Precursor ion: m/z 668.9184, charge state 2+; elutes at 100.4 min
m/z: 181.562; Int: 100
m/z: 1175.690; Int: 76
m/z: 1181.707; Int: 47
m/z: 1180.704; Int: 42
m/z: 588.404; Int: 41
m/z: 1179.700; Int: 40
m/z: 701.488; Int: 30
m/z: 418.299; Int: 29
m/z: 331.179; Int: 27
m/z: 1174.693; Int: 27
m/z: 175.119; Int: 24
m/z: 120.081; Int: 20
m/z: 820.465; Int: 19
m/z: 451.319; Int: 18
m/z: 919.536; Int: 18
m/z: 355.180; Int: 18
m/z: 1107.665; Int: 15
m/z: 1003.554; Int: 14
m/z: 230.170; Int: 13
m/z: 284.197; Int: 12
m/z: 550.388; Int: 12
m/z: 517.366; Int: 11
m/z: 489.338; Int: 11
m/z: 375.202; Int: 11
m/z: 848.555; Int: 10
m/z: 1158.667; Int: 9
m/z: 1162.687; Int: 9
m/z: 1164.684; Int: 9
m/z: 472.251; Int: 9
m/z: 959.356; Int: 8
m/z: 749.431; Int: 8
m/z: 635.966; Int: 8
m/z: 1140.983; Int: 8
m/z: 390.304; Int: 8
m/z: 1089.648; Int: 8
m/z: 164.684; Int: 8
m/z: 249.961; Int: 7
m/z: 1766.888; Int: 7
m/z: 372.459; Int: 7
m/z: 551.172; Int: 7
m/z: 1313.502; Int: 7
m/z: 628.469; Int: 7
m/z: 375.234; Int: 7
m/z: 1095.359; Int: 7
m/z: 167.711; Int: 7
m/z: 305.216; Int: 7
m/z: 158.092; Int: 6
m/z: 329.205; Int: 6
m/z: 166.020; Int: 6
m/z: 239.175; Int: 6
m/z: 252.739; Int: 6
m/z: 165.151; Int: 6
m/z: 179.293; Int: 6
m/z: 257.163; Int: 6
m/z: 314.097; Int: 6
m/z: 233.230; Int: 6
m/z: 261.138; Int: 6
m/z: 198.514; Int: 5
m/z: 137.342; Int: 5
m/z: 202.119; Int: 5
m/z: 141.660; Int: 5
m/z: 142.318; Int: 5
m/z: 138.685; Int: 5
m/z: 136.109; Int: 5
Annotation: 588.404 is b3, 701.488 is b4, 418.299 is b1, 175.119 is y1, 120.081 is imm(F), 820.465 is y7, 919.536 is y8, 284.197 is int VAI, 517.366 is b2, 375.202 is int IFN, 848.555 is b5, 472.251 is y4-NH3, 749.431 is y6, 390.304 is a1, 375.234 is y3, 305.216 is cleaved tag, 158.092 is y1-NH3
Rank 1: [+304.2071]-LVAIFNLSR
P(correct): 0.99
Alternatives: none close
Mods: a TMTpro tag on the N-terminus; Molecular formula: C56[13C]7H106N14[15N]2O15; Share of listed intensity explained: 29%; Backbone bonds with an ion: 7 of 8; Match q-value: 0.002; Species: Homo sapiens

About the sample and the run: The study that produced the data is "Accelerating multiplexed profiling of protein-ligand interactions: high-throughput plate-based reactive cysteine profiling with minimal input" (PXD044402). Source species: Homo sapiens. Experimental condition: strain: HEK293T; material: cell lysate; extract: DBIA-labelled cysteine peptides, streptavidin enrichment. The proteins were cleaved with trypsin. MS2 spectra: HCD, acquired on Orbitrap Eclipse.